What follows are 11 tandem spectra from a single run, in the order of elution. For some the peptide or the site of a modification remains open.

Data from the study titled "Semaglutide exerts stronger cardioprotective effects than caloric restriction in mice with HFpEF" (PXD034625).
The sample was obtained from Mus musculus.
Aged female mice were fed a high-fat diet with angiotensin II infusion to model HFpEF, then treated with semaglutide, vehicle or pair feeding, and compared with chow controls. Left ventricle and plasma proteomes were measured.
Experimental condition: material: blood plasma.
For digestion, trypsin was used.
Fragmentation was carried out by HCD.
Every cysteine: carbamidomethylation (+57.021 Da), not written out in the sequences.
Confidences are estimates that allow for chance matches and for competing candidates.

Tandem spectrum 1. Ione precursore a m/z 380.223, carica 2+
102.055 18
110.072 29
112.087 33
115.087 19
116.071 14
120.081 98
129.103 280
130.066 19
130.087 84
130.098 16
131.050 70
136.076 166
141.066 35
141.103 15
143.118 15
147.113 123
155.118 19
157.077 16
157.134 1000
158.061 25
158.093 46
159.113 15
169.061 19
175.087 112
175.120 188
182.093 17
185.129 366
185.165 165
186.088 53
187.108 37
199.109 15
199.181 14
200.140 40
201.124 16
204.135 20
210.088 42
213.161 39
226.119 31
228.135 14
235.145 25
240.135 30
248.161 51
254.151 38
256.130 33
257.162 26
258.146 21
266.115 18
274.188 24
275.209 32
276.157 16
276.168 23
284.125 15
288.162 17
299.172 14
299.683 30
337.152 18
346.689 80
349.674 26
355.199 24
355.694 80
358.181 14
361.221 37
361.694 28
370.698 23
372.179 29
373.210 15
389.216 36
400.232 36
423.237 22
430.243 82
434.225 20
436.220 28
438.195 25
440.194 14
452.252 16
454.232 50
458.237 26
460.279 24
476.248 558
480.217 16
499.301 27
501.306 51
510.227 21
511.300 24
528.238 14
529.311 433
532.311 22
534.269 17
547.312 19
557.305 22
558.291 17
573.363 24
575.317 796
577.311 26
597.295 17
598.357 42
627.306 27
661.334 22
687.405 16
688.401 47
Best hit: ALVSS(+27.99)VR (45%) or ALVS(+27.99)SVR (45%)
Too few site-determining ions to place the modification firmly.
Assigned peaks (first sequence): Imm-R-NH3 = 112.09; a2 = 157.13; y1-NH3 = 158.09; int VS-CO = 159.11; y1 = 175.12; b2 = 185.13; int LV-CO = 185.17; int VS = 187.11; int LV = 213.16; y2-NH3 = 257.16; y2 = 274.19; y5++ = 288.16; y3 = 389.22; y4-H2O = 458.24; y4 = 476.25; y5-H2O = 557.31; y5-NH3 = 558.29; y5 = 575.32; y6 = 688.40

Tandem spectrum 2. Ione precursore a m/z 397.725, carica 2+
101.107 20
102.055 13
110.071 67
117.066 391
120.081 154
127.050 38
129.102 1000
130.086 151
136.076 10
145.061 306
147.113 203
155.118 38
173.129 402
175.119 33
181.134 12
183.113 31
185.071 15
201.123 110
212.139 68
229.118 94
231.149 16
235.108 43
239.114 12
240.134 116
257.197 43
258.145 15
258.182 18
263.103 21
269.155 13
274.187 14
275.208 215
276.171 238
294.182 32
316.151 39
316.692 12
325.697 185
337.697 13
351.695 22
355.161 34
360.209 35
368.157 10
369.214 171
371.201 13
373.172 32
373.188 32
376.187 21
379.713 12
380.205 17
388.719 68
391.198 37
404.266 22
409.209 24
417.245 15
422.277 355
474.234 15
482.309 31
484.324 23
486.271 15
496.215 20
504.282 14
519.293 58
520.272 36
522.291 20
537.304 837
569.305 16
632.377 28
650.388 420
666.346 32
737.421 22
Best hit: GSLDFKK (99%)
Elemental formula: C36H59N9O11; Peptide ends: one end was not made by the enzyme
Assigned peaks: Imm-K = 101.11; a2 = 117.07; Imm-F = 120.08; b2-H2O = 127.05; y1-H2O = 129.10; y1-NH3 = 130.09; b2 = 145.06; y1 = 147.11; int SL-CO = 173.13; int SL-H2O = 183.11; int SL = 201.12; int LD = 229.12; int DF-CO = 235.11; b3-H2O = 240.13; y2-H2O = 257.20; b3 = 258.15; y2-NH3 = 258.18; int DF = 263.10; y4++ = 269.16; y2 = 275.21; int FK = 276.17; int SLD = 316.15; y5-H2O++ = 316.69; y5++ = 325.70; b4-H2O = 355.16; y6-H2O++ = 360.21; y6++ = 369.21; b4 = 373.17; int LDF = 376.19; precursor-H2O++ = 388.72; int DFK = 391.20; y3-H2O = 404.27; y3 = 422.28; int LDFK = 504.28; y4-H2O = 519.29; y4-NH3 = 520.27; y4 = 537.30; y5-H2O = 632.38; y5 = 650.39; y6 = 737.42

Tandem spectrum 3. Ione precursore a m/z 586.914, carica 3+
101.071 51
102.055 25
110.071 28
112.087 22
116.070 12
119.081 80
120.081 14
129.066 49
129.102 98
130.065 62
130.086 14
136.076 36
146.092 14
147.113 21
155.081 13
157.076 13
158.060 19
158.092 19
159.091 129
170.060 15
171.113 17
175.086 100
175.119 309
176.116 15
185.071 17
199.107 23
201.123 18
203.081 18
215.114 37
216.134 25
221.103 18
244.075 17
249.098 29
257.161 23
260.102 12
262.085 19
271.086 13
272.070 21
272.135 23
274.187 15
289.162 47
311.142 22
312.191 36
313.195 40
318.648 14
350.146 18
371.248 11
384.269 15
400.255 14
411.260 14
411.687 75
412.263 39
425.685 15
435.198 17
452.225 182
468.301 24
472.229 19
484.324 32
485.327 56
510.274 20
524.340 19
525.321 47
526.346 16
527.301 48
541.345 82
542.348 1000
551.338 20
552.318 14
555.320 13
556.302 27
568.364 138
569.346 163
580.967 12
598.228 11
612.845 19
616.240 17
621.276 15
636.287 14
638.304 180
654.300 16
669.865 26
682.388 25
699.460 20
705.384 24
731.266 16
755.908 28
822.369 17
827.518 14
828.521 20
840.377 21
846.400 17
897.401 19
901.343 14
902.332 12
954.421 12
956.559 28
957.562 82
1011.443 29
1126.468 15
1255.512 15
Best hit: QCSKEDGGGW(+15.99)WYNR (70%)
Assigned peaks: a1 = 101.07; Imm-E = 102.06; Imm-R-NH3 = 112.09; Imm-Y = 136.08; y1-NH3 = 158.09; Imm-W = 159.09; y1 = 175.12; b2-H2O = 271.09; b2-NH3 = 272.07; y2-NH3 = 272.14; y2 = 289.16; y4-NH3++ = 311.14; y3-NH3 = 435.20; y3 = 452.23; b5-NH3 = 616.24; y4-NH3 = 621.28; y4 = 638.30; b6-NH3 = 731.27; y5 = 840.38; y6 = 897.40; b9-H2O = 901.34; b9-NH3 = 902.33; y7 = 954.42; y8 = 1011.44; y9 = 1126.47; y10 = 1255.51

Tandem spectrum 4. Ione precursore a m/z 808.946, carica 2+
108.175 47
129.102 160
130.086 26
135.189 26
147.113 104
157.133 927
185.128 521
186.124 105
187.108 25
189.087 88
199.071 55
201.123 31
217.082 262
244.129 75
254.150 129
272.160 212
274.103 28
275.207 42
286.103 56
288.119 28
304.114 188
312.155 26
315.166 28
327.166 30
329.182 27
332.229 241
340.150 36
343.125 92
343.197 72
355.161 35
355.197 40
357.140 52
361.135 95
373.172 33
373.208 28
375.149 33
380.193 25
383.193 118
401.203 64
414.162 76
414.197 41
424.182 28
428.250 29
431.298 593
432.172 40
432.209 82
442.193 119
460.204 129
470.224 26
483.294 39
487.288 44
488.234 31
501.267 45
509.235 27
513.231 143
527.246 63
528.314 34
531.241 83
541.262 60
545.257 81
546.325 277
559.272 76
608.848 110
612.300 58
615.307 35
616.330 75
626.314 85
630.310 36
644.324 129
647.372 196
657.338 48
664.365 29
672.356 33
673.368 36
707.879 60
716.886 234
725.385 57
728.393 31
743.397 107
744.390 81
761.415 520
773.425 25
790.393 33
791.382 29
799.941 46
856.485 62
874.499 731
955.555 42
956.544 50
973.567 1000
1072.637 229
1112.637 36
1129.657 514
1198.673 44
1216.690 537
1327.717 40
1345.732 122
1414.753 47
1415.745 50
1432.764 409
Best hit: AISESGVVINTN(+0.98)VGKK (99%)
Elemental formula: C69H121N19O25
Assigned peaks: y1-H2O = 129.10; y1-NH3 = 130.09; y1 = 147.11; a2 = 157.13; b2 = 185.13; int GK = 186.12; int SE-CO = 189.09; int SE-H2O = 199.07; int IS = 201.12; int SE = 217.08; int SGV = 244.13; b3-H2O = 254.15; b3 = 272.16; int ESG = 274.10; y2 = 275.21; int SES-H2O = 286.10; int SES = 304.11; int INT = 329.18; y3 = 332.23; int SGVV = 343.20; int SESG = 361.14; int ESGV = 373.17; a4 = 373.21; b4-H2O = 383.19; b4 = 401.20; int VINT = 428.25; y4 = 431.30; b5-H2O = 470.22; y9++ = 487.29; b5 = 488.23; b6-H2O = 527.25; y10-NH3++ = 528.31; b6 = 545.26; y5 = 546.33; y12++ = 608.85; a7 = 616.33; b7-H2O = 626.31; b7 = 644.32; y6 = 647.37; y13-H2O++ = 664.37; y13++ = 673.37; y14-H2O++ = 707.88; y14++ = 716.89; b8-H2O = 725.39; b8 = 743.40; y7-NH3 = 744.39; y7 = 761.42; y15++ = 773.43; precursor-H2O++ = 799.94; b9 = 856.49; y8 = 874.50; y9-H2O = 955.56; y9-NH3 = 956.54; y9 = 973.57; y10 = 1072.64; y11-NH3 = 1112.64; y11 = 1129.66; y12-H2O = 1198.67; y12 = 1216.69; y13-H2O = 1327.72; y13 = 1345.73; y14-H2O = 1414.75; y14-NH3 = 1415.75; y14 = 1432.76

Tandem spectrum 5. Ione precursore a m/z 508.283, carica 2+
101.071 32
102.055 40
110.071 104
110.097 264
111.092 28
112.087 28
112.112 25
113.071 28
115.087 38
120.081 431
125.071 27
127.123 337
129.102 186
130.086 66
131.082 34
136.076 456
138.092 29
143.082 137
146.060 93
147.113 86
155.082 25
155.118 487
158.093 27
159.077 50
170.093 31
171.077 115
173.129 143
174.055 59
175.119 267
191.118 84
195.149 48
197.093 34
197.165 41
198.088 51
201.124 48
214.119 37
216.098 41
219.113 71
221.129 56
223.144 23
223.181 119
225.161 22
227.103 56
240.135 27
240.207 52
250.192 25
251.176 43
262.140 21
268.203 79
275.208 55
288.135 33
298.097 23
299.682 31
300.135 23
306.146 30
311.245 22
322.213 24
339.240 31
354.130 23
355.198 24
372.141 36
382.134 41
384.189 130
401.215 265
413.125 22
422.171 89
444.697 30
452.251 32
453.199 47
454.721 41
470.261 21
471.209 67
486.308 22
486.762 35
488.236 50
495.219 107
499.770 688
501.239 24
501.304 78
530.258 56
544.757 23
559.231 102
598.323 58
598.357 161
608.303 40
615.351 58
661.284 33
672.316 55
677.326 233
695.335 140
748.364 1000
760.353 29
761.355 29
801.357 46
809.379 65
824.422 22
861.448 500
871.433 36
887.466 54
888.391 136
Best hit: (+26.02)-KLAFEPER (90%)
Assigned peaks: Imm-E = 102.06; Imm-R-NH3 = 112.09; Imm-F = 120.08; a1 = 127.12; b1 = 155.12; y1-NH3 = 158.09; y1 = 175.12; int AF-CO = 191.12; int AF = 219.11; int EP = 227.10; a2 = 240.21; b2-H2O = 250.19; b2-NH3 = 251.18; b2 = 268.20; a3 = 311.25; b3-NH3 = 322.21; b3 = 339.24; y3-NH3 = 384.19; y3 = 401.22; b4 = 486.31; precursor-NH3++ = 499.77; y4 = 530.26; b5-NH3 = 598.32; b5 = 615.35; y5 = 677.33; y6 = 748.36; b7-NH3 = 824.42; y7 = 861.45

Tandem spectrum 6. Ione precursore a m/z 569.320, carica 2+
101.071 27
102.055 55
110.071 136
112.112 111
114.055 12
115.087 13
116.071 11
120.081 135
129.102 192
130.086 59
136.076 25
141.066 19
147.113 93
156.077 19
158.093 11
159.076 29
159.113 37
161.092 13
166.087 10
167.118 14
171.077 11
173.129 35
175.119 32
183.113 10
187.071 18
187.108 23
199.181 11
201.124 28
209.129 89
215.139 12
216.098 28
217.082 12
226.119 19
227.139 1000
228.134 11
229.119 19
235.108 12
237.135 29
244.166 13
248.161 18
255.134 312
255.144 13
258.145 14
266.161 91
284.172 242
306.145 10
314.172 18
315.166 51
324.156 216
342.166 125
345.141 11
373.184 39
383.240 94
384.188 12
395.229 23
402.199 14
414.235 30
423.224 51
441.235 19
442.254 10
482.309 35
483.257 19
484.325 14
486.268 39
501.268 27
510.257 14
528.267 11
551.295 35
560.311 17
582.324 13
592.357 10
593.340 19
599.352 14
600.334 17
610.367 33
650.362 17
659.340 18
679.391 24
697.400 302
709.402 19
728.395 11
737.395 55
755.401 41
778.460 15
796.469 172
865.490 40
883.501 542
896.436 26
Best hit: (+26.02)-DLSVSQVVHK (85%)
Assigned peaks: Imm-Q = 101.07; Imm-H = 110.07; a1 = 114.06; y1-H2O = 129.10; y1-NH3 = 130.09; y1 = 147.11; int SV-CO = 159.11; int LS-CO = 173.13; int LS-H2O = 183.11; int SV = 187.11; int LS = 201.12; int SQ = 216.10; a2 = 227.14; int QV = 228.13; int VH = 237.14; b2 = 255.13; y2-H2O = 266.16; y2 = 284.17; a3 = 314.17; int VSQ = 315.17; b3-H2O = 324.16; b3 = 342.17; y3 = 383.24; int SVSQ = 402.20; int VSQV = 414.24; b4-H2O = 423.22; b4 = 441.24; y8++ = 442.25; y4 = 482.31; b5-H2O = 510.26; b5 = 528.27; precursor-H2O++ = 560.31; y5-NH3 = 593.34; y5 = 610.37; y6-H2O = 679.39; y6 = 697.40; b7 = 755.40; y7-H2O = 778.46; y7 = 796.47; y8-H2O = 865.49; y8 = 883.50

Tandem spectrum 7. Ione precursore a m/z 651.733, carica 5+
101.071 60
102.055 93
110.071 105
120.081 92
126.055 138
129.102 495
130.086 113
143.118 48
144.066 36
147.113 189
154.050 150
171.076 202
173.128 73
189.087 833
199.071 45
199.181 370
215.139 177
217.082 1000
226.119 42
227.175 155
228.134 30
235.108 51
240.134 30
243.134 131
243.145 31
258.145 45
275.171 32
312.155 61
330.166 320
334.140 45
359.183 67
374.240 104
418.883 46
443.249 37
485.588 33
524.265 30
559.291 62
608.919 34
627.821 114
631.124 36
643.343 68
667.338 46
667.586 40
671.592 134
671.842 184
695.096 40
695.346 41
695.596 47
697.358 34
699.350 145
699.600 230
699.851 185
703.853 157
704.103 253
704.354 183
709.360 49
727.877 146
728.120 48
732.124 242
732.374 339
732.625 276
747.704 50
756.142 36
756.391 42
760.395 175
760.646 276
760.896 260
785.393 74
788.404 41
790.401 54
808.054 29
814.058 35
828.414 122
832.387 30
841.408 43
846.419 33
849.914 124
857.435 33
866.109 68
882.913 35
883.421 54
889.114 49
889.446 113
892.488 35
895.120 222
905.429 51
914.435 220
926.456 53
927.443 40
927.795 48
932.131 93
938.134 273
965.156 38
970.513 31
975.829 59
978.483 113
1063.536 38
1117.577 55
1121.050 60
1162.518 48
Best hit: SELLESLNKDAVKEEDSLHW(+3.99)QRPGDVQK (85%)
Elemental formula: C139H224N40O50
Assigned peaks: Imm-Q = 101.07; Imm-E = 102.06; Imm-H = 110.07; y1-H2O = 129.10; y1-NH3 = 130.09; y1 = 147.11; a2 = 189.09; b2-H2O = 199.07; int LL-CO = 199.18; int EL-CO = 215.14; b2 = 217.08; int LL = 227.18; int LN = 228.13; int EL = 243.13; int NK = 243.15; y2-NH3 = 258.15; y2 = 275.17; b3-H2O = 312.16; b3 = 330.17; y3 = 374.24; y10+++ = 418.88; b4 = 443.25; y12+++ = 485.59; y9++ = 559.29; y10++ = 627.82; y6 = 643.34; y18+++ = 709.36; y12++ = 727.88; y19+++ = 747.70; y13++ = 785.39; y20+++ = 790.40; y21+++ = 828.41; y14-NH3++ = 841.41; y14++ = 849.91; y22+++ = 866.11; y23+++ = 895.12; y15-H2O++ = 905.43; y15++ = 914.44; y24+++ = 938.13; y25+++ = 975.83; y16++ = 978.48; y18++ = 1063.54; y9 = 1117.58; y19++ = 1121.05

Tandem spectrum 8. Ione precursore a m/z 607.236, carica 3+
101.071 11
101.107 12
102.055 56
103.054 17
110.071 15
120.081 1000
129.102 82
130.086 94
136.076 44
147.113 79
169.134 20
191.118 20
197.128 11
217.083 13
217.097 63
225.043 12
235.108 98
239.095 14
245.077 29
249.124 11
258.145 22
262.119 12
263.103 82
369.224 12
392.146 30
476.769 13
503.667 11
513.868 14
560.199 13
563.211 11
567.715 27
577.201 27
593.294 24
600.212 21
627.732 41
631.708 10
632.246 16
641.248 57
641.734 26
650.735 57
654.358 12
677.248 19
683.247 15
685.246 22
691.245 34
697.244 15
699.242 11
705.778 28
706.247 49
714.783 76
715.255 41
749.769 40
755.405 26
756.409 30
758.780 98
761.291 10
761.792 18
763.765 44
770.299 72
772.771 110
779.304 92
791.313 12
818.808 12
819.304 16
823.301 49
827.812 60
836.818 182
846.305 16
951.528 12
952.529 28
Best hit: FDEFFSQGCAPGYEK plus a calcium ion in place of two protons (+37.947 Da), site not determined (40%)
Assigned peaks: Imm-Q = 101.07; Imm-K = 101.11; Imm-E = 102.06; Imm-F = 120.08; y1-H2O = 129.10; y1-NH3 = 130.09; Imm-Y = 136.08; y1 = 147.11; int DE-CO = 217.08; a2 = 235.11; int DE = 245.08; b2 = 263.10; b3 = 392.15; y10++ = 567.72; y11-H2O++ = 632.25; y11++ = 641.25; y6-NH3 = 685.25; y12-H2O++ = 705.78; y12++ = 714.78; y13-H2O++ = 770.30; y13++ = 779.30; y14-H2O++ = 827.81; y14++ = 836.82

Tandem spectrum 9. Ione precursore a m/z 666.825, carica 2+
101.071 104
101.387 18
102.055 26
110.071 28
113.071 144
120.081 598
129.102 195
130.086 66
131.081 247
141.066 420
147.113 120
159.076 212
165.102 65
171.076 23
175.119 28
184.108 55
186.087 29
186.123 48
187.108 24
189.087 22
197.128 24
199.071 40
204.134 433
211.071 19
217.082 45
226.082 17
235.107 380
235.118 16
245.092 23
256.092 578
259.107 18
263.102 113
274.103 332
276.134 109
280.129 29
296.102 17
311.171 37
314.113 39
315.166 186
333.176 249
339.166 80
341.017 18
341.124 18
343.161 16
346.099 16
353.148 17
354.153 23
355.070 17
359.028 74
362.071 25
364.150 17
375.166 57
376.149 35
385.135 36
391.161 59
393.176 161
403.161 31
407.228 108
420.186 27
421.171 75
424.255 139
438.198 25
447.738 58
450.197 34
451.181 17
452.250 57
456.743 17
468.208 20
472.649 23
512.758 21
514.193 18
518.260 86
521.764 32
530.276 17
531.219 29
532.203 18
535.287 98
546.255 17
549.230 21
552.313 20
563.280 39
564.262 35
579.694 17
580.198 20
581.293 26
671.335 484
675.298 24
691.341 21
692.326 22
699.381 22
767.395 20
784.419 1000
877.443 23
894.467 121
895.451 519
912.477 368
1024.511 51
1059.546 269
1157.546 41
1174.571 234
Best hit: GTDFQLN(-17.03)QLEGK (50%) or GTDFQLNQ(-17.03)LEGK (25%)
Too few site-determining ions to place the modification firmly.
Assigned peaks (first sequence): Imm-Q = 101.07; Imm-E = 102.06; Imm-F = 120.08; y1-H2O = 129.10; y1-NH3 = 130.09; a2 = 131.08; b2-H2O = 141.07; y1 = 147.11; b2 = 159.08; y2-H2O = 186.12; y2-NH3 = 187.11; int TD-CO = 189.09; int TD-H2O = 199.07; y2 = 204.13; int TD = 217.08; int N(-17.03)Q = 226.08; int DF-CO = 235.11; b3-H2O = 256.09; int DF = 263.10; b3 = 274.10; int FQ = 276.13; y3-H2O = 315.17; y3 = 333.18; int QLN(-17.03) = 339.17; int TDF = 364.15; int DFQ = 391.16; a4 = 393.18; b4-H2O = 403.16; b4 = 421.17; y8-H2O++ = 447.74; int LN(-17.03)QL = 452.25; y8++ = 456.74; int N(-17.03)QLE = 468.21; y9-NH3++ = 521.76; y9++ = 530.28; b5-H2O = 531.22; b5-NH3 = 532.20; b5 = 549.23; y6 = 671.34; y7-NH3 = 767.40; y7 = 784.42; y8-H2O = 894.47; y8-NH3 = 895.45; y8 = 912.48; y9 = 1059.55; y10-NH3 = 1157.55; y10 = 1174.57

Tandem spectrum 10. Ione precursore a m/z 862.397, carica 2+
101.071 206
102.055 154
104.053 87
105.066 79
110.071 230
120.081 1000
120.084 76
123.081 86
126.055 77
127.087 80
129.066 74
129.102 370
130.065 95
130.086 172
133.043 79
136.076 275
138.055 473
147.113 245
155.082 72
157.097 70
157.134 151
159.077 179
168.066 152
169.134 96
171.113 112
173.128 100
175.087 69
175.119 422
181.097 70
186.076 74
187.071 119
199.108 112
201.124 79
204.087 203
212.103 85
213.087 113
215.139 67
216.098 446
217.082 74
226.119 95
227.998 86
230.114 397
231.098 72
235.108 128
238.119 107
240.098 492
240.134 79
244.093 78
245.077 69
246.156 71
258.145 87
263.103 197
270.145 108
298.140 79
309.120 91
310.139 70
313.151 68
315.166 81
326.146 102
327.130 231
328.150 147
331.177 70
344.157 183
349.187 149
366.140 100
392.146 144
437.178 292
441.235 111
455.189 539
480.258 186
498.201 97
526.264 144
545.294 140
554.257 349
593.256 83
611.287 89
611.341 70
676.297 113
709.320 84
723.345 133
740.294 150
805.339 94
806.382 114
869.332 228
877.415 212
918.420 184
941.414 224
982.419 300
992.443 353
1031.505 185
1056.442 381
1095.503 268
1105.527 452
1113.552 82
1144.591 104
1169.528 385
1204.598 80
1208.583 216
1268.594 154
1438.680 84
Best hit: MGPTELLIEM(+15.99)EDW(+15.99)K (40%)
Assigned peaks: Imm-E = 102.06; Imm-M = 104.05; y1-H2O = 129.10; y1-NH3 = 130.09; y1 = 147.11; y2-H2O = 331.18; y2 = 349.19; b5-H2O = 498.20; y4 = 593.26; b6-H2O = 611.29; y5-CH4SO = 676.30; y5 = 740.29; y6-CH4SO = 805.34; y6 = 869.33; y7-CH4SO = 918.42; y7 = 982.42; y8-CH4SO = 1031.51; y8 = 1095.50; y9-CH4SO = 1144.59; y9 = 1208.58; y11 = 1438.68

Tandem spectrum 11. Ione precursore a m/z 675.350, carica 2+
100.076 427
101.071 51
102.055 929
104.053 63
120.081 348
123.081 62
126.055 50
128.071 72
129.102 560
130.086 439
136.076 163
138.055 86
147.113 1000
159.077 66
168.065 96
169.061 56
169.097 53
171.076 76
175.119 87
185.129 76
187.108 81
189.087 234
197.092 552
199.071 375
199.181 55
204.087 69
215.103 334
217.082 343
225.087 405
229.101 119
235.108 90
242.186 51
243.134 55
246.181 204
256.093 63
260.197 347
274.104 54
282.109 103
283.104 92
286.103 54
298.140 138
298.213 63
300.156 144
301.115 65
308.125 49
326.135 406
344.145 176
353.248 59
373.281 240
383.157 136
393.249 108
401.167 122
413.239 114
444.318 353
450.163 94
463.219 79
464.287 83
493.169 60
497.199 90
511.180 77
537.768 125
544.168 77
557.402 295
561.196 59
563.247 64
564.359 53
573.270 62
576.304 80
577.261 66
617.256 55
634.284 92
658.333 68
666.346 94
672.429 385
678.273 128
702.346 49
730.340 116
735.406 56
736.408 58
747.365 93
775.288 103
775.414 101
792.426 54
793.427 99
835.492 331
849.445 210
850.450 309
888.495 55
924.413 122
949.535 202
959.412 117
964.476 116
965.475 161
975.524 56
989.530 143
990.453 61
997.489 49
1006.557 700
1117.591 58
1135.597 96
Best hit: (+27.99)-VSEGNYDIALIK (75%) or VS(+27.99)EGNYDIALIK (10%)
Too few site-determining ions to place the modification firmly.
Assigned peaks (first sequence): a1 = 100.08; Imm-E = 102.06; b1 = 128.07; y1-H2O = 129.10; y1-NH3 = 130.09; Imm-Y = 136.08; y1 = 147.11; int IA = 185.13; a2 = 187.11; int SE-CO = 189.09; b2-H2O = 197.09; int SE-H2O = 199.07; b2 = 215.10; int SE = 217.08; y2-H2O = 242.19; int SEG-H2O = 256.09; y2 = 260.20; int SEG = 274.10; int EGN-H2O = 283.10; int IAL = 298.21; int DIA = 300.16; int EGN = 301.12; b3-H2O = 326.14; b3 = 344.15; y3 = 373.28; b4-H2O = 383.16; b4 = 401.17; int DIAL = 413.24; y4 = 444.32; int GNYD = 450.16; int YDIA = 463.22; b5-H2O = 497.20; y5 = 557.40; precursor-H2O++ = 666.35; y6 = 672.43; b6 = 678.27; b7-H2O = 775.29; y7 = 835.49; y8 = 949.54; b9-H2O = 959.41; y9-NH3 = 989.53; y9 = 1006.56; y10-H2O = 1117.59; y10 = 1135.60